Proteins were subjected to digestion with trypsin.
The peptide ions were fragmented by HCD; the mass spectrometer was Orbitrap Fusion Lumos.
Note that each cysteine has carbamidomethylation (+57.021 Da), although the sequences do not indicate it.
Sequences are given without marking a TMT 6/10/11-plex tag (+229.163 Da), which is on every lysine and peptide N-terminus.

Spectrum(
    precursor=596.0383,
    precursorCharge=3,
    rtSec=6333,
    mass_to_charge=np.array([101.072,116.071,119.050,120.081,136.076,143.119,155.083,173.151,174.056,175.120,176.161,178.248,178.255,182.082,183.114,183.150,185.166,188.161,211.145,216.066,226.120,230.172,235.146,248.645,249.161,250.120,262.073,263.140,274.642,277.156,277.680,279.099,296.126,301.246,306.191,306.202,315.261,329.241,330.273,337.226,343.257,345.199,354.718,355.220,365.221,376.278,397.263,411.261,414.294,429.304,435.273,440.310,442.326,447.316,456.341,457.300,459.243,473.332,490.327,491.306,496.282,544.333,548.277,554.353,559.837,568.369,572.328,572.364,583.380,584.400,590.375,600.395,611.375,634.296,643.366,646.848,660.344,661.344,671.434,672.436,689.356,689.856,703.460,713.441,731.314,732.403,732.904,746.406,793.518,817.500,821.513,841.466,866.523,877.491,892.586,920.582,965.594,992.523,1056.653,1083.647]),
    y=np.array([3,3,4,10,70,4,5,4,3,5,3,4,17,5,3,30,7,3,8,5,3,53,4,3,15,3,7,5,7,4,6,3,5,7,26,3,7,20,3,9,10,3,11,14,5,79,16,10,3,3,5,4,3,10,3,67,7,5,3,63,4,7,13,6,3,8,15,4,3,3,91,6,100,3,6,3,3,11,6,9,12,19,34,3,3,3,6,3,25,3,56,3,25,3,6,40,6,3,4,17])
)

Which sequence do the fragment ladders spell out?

The precursor's neutral mass is 1785.093 Da, given m/z 596.0383 and charge 3+.

y-ion ladder, read starting at the C-terminus, from H2O plus a proton (19.018):
y1 376.278: +357.260 = K(+229.16)
y2 491.306: +115.028 = D
y3 590.375: +99.069 = V
y4 703.460: +113.085 = L/I
y5 866.523: +163.063 = Y
y6 965.594: +99.071 = V
The gap from the last y ion to the whole peptide (MH+) is 820.51, which corresponds to an open gap

Take a proton (1.007) as the start and read the b series from the N-terminus:
b1 329.241: +328.234 = V with the terminal +229.16
b2 457.300: +128.059 = Q
b3 554.353: +97.053 = P
b4 611.375: +57.022 = G
b6 821.513: +210.138 = a gap that may be L/I + P (this step gives no order)
b7 920.582: +99.069 = V
b8 1083.647: +163.065 = Y

These singly charged ions give only part of the sequence: VQPG[210.138]VYLVDK. Mass does not tell L from I, so L stands for either.

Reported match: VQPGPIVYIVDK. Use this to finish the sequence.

- PI: calculated 210.137, observed 210.138
The whole peptide comes to 1785.081 Da, against 1785.093 measured.

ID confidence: very strong
Identified fragments: 611.375 = b4, 590.375 = y3, 376.278 = y1, 136.076 = imm. Y, 457.300 = b2, 491.306 = y2, 821.513 = b6, 230.172 = whole tag, 920.582 = b7, 703.460 = y4, 183.150 = internal PI-CO, 866.523 = y5, 793.518 = a6, 329.241 = b1, 1083.647 = b8, 249.161 = internal YI-CO, 211.145 = internal PI, 301.246 = a1, 554.353 = b3, 965.594 = y6, 892.586 = a7, 155.083 = internal PG, 365.221 = internal PGPI, 263.140 = internal VY, 572.364 = y3-H2O, 277.156 = internal YI, 235.146 = internal VY-CO, 429.304 = a2, 101.072 = imm. Q, 226.120 = internal QP, 583.380 = a4